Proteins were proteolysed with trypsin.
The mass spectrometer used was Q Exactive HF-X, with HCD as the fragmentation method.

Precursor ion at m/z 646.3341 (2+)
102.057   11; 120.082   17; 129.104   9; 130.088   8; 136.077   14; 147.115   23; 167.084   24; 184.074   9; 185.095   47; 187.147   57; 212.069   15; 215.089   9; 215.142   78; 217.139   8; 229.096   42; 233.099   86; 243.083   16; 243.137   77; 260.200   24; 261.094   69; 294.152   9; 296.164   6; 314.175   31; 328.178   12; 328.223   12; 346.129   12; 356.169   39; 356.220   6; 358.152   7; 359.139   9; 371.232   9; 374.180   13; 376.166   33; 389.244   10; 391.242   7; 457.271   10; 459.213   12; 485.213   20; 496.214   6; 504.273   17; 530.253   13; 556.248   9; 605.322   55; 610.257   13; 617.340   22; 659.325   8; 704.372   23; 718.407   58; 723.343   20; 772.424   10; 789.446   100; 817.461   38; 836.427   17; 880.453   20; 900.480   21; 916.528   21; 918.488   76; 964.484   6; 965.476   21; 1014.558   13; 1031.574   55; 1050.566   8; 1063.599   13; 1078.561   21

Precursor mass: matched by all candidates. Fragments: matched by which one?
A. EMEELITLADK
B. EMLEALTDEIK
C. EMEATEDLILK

B

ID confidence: 0.99
Peak assignments:
ion	m/z
a1	102.057
y1-H2O	129.104
y1-NH3	130.088
y1	147.115
a2	233.099
b2-H2O	243.083
internal-LE	243.137
y2	260.200
b2	261.094
internal-LEA-H2O	296.164
internal-LEA	314.175
internal-TDE	346.129
b3-H2O	356.169
y3-H2O	371.232
b3	374.180
y3	389.244
internal-LTDE	459.213
b4-H2O	485.213
y4	504.273
b5-H2O	556.248
y5	605.322
y6	718.407
y7-NH3	772.424
y7	789.446
y8-H2O	900.480
y8	918.488
y9	1031.574
Probable co-eluting peptide: TLLEILNSDM[Oxidation]K, charge 2, m/z 646.85; its peaks: b2 215.142, y2 294.152, b4 457.271, y4 496.214, y5 610.257, y6 723.343, y7 836.427, y8 965.476, y9 1078.561